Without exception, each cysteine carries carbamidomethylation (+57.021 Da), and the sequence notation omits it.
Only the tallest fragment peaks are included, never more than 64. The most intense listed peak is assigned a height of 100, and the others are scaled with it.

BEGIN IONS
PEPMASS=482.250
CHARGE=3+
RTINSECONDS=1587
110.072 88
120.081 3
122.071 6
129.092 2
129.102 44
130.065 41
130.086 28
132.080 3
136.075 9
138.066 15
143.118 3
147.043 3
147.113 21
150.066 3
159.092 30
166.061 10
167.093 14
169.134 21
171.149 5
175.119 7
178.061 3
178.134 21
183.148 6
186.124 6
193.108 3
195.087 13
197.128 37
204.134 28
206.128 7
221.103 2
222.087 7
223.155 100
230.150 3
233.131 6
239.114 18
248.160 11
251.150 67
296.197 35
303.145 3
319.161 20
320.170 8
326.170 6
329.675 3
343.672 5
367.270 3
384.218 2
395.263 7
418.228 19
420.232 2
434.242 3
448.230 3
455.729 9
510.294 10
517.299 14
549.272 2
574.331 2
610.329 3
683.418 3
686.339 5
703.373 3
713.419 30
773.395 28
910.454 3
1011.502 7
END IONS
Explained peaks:
- 147.113: y1 +K
- 248.160: y2 +T
- 434.242: y3 +W
- 549.272: y4 +D
- 239.114: b2 +TH
- 686.339: b5 +YRQ
- 343.672: b5(2+)
- 1011.502: b8 +PID
- 129.102: y1-H2O
- 130.086: y1-NH3
- 230.150: y2-H2O
- 221.103: b2-H2O
- 326.170: internal-PID
- 448.230: internal-YRQ
- 110.072: Imm-H
- 136.075: Imm-Y
- 159.092: Imm-W
First choice: THYRQPIDWTK
Est. probability: 99%
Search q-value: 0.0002 | Neutral mass: 1443.728 Da

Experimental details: In terms of species, the sample is from Hyphomicrobium sp. MC8b. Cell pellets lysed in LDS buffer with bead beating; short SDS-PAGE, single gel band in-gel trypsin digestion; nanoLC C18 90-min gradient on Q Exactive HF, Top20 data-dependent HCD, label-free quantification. Recorded for this sample: strain: MC8b; material: cells; medium: mineral minimal medium; time: exponential phase; genome: PRJEB40967. Digestion enzyme: trypsin. Spectrometer: Q Exactive HF.